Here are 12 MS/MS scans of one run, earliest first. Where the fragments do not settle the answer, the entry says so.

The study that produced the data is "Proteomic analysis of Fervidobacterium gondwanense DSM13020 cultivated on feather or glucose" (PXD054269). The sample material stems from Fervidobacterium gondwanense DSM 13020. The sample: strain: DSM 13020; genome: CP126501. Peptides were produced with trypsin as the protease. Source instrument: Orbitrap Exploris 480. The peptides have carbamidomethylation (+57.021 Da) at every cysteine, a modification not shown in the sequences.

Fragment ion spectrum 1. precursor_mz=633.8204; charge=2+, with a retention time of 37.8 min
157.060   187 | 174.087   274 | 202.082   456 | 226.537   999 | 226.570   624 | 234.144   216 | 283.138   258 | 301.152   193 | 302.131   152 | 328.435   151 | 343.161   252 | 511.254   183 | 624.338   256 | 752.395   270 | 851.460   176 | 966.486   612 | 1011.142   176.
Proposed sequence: NSVDVQINYSK
ID confidence: 99%
Modified residues: none; Elemental formula: C54H87N15O20; Theoretical neutral mass: 1265.6252 Da; Protein's organism: Fervidobacterium gondwanense; Measured neutral mass: 1265.626 Da
Fragment ions:
a(2) 174.087
b(2) 202.082
y(2) 234.144
b(3)-H2O 283.138
b(3) 301.152
int DVQ 343.161
y(4) 511.254
y(5) 624.338
y(6) 752.395
y(7) 851.460
y(8) 966.486

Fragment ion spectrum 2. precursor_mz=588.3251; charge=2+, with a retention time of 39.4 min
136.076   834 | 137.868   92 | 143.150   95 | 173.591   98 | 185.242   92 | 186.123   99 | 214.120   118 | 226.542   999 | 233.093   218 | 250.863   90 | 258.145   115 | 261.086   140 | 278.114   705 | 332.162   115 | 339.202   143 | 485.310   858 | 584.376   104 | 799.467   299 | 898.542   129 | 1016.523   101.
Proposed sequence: YNVSQVPLQK
ID confidence: 90%
Modified residues: none; Elemental formula: C53H86N14O16; Theoretical neutral mass: 1174.6346 Da; Protein's organism: Fervidobacterium gondwanense; Measured neutral mass: 1174.636 Da
Fragment ions:
immonium Y 136.076
int NV-CO 186.123
int NV 214.120
y(2)-NH3 258.145
b(2)-NH3 261.086
b(2) 278.114
int PLQ 339.202
y(4) 485.310
y(5) 584.376
y(7) 799.467
y(8) 898.542

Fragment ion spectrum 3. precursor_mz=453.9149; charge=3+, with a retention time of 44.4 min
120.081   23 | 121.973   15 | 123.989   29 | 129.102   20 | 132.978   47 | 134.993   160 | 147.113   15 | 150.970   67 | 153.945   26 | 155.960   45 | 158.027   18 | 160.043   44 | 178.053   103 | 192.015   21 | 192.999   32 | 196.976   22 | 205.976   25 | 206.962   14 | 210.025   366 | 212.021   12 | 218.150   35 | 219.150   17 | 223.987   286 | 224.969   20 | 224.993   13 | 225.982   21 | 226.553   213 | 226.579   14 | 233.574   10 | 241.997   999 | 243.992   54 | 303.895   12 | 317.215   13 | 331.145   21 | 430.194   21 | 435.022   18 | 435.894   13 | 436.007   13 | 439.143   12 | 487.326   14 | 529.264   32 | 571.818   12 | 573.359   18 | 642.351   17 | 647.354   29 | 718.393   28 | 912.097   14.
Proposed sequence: DKDAVLACGLVAK
ID confidence: 90%
Modified residues: only the fixed ones; Elemental formula: C58H102N16O19S; Theoretical neutral mass: 1358.7228 Da; Protein's organism: Fervidobacterium gondwanense; Measured neutral mass: 1358.723 Da
Fragment ions:
y(1)-H2O 129.102
y(1) 147.113
y(2) 218.150
y(3) 317.215
b(4) 430.194
y(5) 487.326
b(5) 529.264
b(6) 642.351
y(6) 647.354
y(7) 718.393

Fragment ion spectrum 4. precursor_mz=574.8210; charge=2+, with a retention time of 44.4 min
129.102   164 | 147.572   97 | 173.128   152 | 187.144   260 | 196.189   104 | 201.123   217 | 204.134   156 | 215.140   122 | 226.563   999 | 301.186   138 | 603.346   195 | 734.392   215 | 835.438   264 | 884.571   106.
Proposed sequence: VTITMTAGAVGK
ID confidence: 90%
Modified residues: none; Elemental formula: C49H89N13O16S; Theoretical neutral mass: 1147.6271 Da; Protein's organism: Fervidobacterium gondwanense; Measured neutral mass: 1147.627 Da
Fragment ions:
y(1)-H2O 129.102
a(2) 173.128
b(2) 201.123
y(2) 204.134
y(7) 603.346
y(8) 734.392
y(9) 835.438

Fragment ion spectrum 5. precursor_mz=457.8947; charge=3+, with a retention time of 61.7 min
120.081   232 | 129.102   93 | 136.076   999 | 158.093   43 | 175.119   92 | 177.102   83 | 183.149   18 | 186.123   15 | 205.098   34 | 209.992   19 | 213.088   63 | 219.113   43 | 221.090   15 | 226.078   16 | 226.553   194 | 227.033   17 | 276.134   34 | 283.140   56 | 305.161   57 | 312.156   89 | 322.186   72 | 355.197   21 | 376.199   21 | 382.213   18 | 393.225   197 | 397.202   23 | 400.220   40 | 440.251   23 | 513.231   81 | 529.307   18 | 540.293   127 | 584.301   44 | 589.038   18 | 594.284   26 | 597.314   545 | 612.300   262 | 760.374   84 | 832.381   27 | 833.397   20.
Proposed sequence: DGKPDVYGFAFR
ID confidence: 99%
Modified residues: none; Elemental formula: C64H90N16O18; Theoretical neutral mass: 1370.6619 Da; Protein's organism: Fervidobacterium gondwanense; Measured neutral mass: 1370.662 Da
Fragment ions:
immonium F 120.081
immonium Y 136.076
y(1)-NH3 158.093
y(1) 175.119
int GF-CO 177.102
int GK 186.123
int GF 205.098
int PD 213.088
int FA 219.113
int YG 221.090
int GFA 276.134
b(3)-H2O 283.140
y(2)-NH3 305.161
int PDV 312.156
y(2) 322.186
y(3)-NH3 376.199
y(3) 393.225
int KPDV 440.251
b(5) 513.231
y(4) 540.293
a(6) 584.301
b(6)-H2O 594.284
y(5) 597.314
b(6) 612.300
y(6) 760.374
b(8) 832.381

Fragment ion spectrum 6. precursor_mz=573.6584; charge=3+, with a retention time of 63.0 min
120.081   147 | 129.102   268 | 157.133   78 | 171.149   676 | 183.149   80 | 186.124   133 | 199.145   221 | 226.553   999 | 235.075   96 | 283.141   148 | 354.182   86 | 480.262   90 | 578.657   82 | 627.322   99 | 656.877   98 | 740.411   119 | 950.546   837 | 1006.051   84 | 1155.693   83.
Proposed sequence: VVEAANGKPILFFSAR
ID confidence: 90%
Modified residues: none; Elemental formula: C80H127N21O21; Theoretical neutral mass: 1717.9515 Da; Protein's organism: Fervidobacterium gondwanense; Measured neutral mass: 1717.953 Da
Fragment ions:
immonium F 120.081
a(2) 171.149
int GK 186.124
b(2) 199.145
y(4) 480.262
y(5) 627.322
y(6) 740.411
y(8) 950.546

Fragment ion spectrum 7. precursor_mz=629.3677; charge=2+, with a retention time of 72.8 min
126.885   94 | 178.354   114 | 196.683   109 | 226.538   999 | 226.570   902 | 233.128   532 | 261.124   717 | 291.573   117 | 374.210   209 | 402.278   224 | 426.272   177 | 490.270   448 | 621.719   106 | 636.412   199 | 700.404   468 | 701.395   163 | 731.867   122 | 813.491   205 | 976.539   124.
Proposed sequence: LAPYLPIPVM(+15.99)K
ID confidence: 90%
Modified residues: oxidation on M10; Elemental formula: C61H100N12O14S; Theoretical neutral mass: 1256.7203 Da; Protein's organism: Fervidobacterium gondwanense; Measured neutral mass: 1256.721 Da
Fragment ions:
int PYL 374.210
y(4)-CH4SO 426.272
y(4) 490.270
y(6)-CH4SO 636.412
y(6) 700.404
y(7) 813.491
y(8) 976.539

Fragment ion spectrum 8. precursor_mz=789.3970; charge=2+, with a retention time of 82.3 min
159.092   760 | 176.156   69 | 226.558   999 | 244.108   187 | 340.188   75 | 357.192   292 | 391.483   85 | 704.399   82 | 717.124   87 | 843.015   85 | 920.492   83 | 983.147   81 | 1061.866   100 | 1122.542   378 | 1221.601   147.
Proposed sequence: LGWVSDDTPIEFAK
ID confidence: 60%
Measured neutral mass: 1576.779 Da
Fragment ions:
immonium W 159.092
int GW 244.108
int PIE 340.188
b(3) 357.192
y(6) 704.399
y(10) 1122.542
y(11) 1221.601

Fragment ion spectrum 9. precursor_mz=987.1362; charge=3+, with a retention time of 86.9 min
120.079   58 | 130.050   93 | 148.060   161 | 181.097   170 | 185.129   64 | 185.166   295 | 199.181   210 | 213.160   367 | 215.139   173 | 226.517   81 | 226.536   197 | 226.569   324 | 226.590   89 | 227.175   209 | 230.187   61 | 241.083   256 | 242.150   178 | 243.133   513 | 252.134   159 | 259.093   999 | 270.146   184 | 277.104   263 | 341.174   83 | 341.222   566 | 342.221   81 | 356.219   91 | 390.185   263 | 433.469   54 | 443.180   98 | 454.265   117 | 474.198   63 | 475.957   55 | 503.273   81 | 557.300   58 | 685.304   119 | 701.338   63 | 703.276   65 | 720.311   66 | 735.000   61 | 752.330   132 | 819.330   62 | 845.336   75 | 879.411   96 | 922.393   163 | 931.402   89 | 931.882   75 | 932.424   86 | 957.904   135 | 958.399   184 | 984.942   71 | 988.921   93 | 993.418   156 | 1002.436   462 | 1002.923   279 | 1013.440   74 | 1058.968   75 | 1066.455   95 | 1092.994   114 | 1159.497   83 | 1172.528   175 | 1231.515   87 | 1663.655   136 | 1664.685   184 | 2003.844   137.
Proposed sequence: VLQPETDLECAKDAADSCPTAAIIIEE
ID confidence: 90%
Modified residues: only the fixed ones; Elemental formula: C124H203N31O48S2; Theoretical neutral mass: 2958.3838 Da; Protein's organism: Fervidobacterium gondwanense; Measured neutral mass: 2958.387 Da
Fragment ions:
y(1)-H2O 130.050
y(1) 148.060
int AI 185.129
a(2) 185.166
int II-CO 199.181
b(2) 213.160
int LE-CO 215.139
int II 227.175
int LQ 242.150
int LE 243.133
int PTA-H2O 252.134
y(2)-H2O 259.093
int PTA 270.146
y(2) 277.104
b(3) 341.222
int IIE 356.219
y(3) 390.185
int PETD 443.180
int PTAAI 454.265
y(4) 503.273
int PETDLE 685.304
y(17)-NH3++ 879.411
b(18)++ 1002.436
b(20)-NH3++ 1092.994
b(22)++ 1172.528
b(18) 2003.844

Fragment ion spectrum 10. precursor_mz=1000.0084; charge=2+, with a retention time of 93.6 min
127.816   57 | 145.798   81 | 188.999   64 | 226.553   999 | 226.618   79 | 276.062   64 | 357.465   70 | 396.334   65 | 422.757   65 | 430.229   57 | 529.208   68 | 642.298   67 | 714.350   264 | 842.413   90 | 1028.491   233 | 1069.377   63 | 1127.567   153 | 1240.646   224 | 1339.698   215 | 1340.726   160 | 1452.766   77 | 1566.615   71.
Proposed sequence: SLCDAIVLVWQPGQEAGR
ID confidence: 90%
Modified residues: only the fixed ones; Elemental formula: C87H139N25O27S; Theoretical neutral mass: 1997.9993 Da; Protein's organism: Fervidobacterium gondwanense; Measured neutral mass: 1998.002 Da
Fragment ions:
b(5)-H2O 529.208
b(6)-H2O 642.298
y(7) 714.350
y(8) 842.413
y(9) 1028.491
y(10) 1127.567
y(11) 1240.646
y(12) 1339.698

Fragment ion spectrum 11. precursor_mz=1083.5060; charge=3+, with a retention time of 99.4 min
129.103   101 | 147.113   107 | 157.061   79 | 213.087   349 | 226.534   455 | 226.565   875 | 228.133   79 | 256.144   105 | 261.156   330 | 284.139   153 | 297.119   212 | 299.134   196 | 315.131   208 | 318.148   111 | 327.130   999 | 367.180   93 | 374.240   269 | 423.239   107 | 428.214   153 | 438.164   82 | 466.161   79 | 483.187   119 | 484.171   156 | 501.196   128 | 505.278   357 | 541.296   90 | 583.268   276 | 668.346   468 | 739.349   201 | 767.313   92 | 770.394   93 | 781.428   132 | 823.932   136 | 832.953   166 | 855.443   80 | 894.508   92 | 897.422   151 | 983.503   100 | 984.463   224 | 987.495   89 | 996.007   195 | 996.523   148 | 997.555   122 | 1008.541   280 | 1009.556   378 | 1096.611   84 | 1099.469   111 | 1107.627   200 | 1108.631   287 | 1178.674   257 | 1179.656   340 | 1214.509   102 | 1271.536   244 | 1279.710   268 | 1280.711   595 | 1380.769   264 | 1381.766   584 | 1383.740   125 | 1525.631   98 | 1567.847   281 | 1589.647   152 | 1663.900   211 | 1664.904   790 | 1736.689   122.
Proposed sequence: EGQLLGTAVNIVAM(+15.99)VFGNM(+15.99)GDDSGTGVCFTR
ID confidence: 99%
Modified residues: oxidation on M14 and oxidation on M19; Elemental formula: C136H218N38O48S3; Theoretical neutral mass: 3247.4948 Da; Protein's organism: Fervidobacterium gondwanense; Measured neutral mass: 3247.496 Da
Fragment ions:
b(3)-H2O 297.119
b(3) 315.131
y(3) 423.239
b(4) 428.214
b(5) 541.296
y(4) 583.268
y(6) 739.349
b(8) 770.394
y(8) 897.422
b(10) 983.503
y(9) 984.463
b(11) 1096.611
y(10) 1099.469
y(11) 1214.509
y(12) 1271.536
y(15)-CH4SO 1525.631
y(15) 1589.647
y(16) 1736.689

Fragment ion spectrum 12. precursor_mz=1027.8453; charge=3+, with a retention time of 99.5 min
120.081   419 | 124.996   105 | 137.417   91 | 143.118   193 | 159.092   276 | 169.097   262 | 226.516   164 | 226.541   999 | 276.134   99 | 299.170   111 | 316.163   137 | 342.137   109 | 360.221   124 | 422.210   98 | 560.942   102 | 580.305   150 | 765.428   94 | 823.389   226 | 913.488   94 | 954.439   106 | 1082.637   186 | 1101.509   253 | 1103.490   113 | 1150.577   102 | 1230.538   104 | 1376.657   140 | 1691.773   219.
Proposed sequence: AVGIGEAVFGIQFTPAFFQFMDQGYNVK
ID confidence: 90%
Modified residues: none; Elemental formula: C146H209N33O39S; Theoretical neutral mass: 3080.5106 Da; Protein's organism: Fervidobacterium gondwanense; Measured neutral mass: 3080.514 Da
Fragment ions:
immonium F 120.081
a(2) 143.118
int GIQ 299.170
int PAF 316.163
y(3) 360.221
y(5) 580.305
y(7) 823.389
y(8) 954.439
y(9) 1101.509
y(14) 1691.773